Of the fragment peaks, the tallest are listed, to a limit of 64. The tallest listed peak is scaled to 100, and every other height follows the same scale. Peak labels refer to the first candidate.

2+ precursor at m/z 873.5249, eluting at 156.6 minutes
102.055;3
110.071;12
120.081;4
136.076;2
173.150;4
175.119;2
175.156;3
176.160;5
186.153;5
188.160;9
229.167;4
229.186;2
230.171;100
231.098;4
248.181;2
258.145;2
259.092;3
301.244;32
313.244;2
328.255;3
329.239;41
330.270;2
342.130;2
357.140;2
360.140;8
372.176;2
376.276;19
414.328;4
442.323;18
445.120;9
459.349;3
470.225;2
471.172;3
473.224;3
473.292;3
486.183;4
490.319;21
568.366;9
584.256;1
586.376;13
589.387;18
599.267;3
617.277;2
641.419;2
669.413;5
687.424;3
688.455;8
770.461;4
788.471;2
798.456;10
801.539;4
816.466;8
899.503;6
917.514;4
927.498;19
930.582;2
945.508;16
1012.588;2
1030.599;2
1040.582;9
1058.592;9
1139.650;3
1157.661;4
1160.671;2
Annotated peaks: no assignments
What it could be: none found
Measured neutral mass: 1745.035 Da

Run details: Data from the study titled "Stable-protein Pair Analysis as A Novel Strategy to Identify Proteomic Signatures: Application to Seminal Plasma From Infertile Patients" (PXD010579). The analysed material came from Homo sapiens. Proteins were digested with trypsin. Mass spectrometer LTQ Orbitrap Velos, fragmentation HCD.